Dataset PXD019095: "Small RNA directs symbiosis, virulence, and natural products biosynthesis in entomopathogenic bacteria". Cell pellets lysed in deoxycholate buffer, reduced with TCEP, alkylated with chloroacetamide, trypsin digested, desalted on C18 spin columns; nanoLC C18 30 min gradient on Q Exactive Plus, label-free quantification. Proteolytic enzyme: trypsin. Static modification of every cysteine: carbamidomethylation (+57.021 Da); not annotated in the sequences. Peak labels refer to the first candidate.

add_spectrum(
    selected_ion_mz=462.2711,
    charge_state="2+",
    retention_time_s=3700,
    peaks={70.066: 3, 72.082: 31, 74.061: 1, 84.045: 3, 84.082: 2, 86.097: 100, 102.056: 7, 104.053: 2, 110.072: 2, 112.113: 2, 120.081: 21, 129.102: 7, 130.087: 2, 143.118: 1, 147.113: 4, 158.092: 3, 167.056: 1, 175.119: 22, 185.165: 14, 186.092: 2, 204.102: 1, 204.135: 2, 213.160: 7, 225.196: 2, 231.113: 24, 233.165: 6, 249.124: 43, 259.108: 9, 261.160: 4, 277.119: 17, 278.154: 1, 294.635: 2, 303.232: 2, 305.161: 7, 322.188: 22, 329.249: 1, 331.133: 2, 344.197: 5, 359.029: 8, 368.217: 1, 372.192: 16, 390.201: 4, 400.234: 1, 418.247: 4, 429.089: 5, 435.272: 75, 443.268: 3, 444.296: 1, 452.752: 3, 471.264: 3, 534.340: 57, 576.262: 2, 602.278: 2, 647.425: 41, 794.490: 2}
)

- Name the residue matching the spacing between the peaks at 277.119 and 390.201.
  A residue mass of 113.084, that of leucine or isoleucine (L/I), matches the observed gap of 113.082.

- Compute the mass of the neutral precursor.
  922.528 Da, calculated as (m/z − 1.00728) × 2.

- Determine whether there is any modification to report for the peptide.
  No modification to report.

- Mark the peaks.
  86.097: L/I immonium, 435.272: y3, 534.340: y4, 249.124: a2, 647.425: y5, 72.082: V immonium, 322.188: y2, 175.119: y1, 120.081: F immonium, 277.119: b2, 372.192: b3-18, 185.165: internal-LV-28, 259.108: b2-18, 102.056: a1, 213.160: internal-LV, 305.161: y2-17, 233.165: internal-FL-28, 418.247: y3-17, 261.160: internal-FL, 390.201: b3, 84.045: E-18 immonium, 471.264: b4-18, 158.092: y1-17, 794.490: y6

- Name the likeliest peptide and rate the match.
  EFLVLFR
Confidence in the match: confident
Runners-up: -